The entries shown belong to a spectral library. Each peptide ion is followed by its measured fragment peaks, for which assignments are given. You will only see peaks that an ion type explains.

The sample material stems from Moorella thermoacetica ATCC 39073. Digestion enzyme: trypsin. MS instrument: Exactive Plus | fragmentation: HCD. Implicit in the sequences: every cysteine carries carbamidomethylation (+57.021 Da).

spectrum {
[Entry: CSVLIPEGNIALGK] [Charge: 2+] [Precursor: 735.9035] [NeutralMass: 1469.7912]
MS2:
[129.102:31] y1-18;
[133.043:10] a1;
[143.118:5] int(LG-28);
[147.113:5] y1;
[171.113:3] int(LG);
[185.165:16] int(VL-28);
[187.108:3] y2-17;
[199.108:4] int(PE-28);
[204.134:5] y2;
[213.160:14] int(VL);
[220.075:5] a2;
[227.102:4] int(PE);
[230.059:9] b2-18;
[248.070:16] b2;
[300.191:7] y3-17;
[317.218:4] y3;
[319.143:6] a3;
[329.127:52] b3-18;
[347.138:74] b3;
[388.255:9] y4;
[398.166:8] int(PEGN);
[432.227:12] a4;
[442.210:9] b4-18;
[460.222:37] b4;
[511.250:9] int(PEGNI);
[545.314:4] a5;
[573.309:4] b5;
[582.289:10] int(PEGNIA);
[898.498:100] y9;
[1011.584:15] y10;
[1124.668:7] y11
}
Confidence: 0.99